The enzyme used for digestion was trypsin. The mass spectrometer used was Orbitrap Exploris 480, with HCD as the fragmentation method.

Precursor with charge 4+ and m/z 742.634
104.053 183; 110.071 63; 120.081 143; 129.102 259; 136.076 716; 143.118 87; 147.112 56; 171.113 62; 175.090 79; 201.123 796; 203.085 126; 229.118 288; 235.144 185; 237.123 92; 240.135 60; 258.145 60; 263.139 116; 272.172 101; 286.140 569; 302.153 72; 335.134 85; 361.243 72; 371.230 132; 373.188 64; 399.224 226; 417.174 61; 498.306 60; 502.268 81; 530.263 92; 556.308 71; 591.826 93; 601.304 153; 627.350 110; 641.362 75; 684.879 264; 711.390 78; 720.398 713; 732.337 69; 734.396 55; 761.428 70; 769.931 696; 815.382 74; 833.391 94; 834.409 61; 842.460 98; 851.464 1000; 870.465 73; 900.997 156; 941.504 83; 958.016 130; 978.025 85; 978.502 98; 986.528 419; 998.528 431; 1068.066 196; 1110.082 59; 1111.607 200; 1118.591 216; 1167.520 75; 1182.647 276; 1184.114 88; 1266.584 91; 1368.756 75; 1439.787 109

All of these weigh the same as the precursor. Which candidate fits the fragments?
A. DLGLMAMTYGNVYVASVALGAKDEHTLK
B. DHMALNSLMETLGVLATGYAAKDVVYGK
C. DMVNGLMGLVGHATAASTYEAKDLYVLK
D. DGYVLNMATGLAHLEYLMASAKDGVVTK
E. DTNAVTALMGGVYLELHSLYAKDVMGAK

Answer: A

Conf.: fairly high
Annotation:
  104.053 Imm-M
  110.071 Imm-H
  129.102 y1-18
  136.076 Imm-Y
  143.118 int LG-28
  147.112 y1
  171.113 int LG
  175.090 int MA-28
  201.123 a2
  203.085 int MA
  229.118 b2
  235.144 int VY-28
  258.145 a3
  263.139 int VY
  286.140 b3
  302.153 int GLM
  335.134 int YGN
  361.243 y3
  371.230 a4
  373.188 int GLMA
  399.224 b4
  498.306 y4
  502.268 a5
  530.263 b5
  556.308 y10(2+)
  591.826 y11(2+)
  601.304 b6
  627.350 y5
  641.362 y12(2+)
  684.879 y13(2+)
  711.390 y14-18(2+)
  720.398 y14(2+)
  732.337 b7
  769.931 y15(2+)
  815.382 b8-18
  833.391 b8
  842.460 y16-18(2+)
  851.464 y16(2+)
  870.465 y7
  900.997 y17(2+)
  941.504 y8
  958.016 y18(2+)
  978.025 y19-17(2+)
  986.528 y19(2+)
  998.528 y9
  1068.066 y20(2+)
  1110.082 y21-17(2+)
  1111.607 y10
  1118.591 y21(2+)
  1167.520 b11
  1182.647 y11
  1184.114 y22(2+)
  1266.584 b12
  1368.756 y13
  1439.787 y14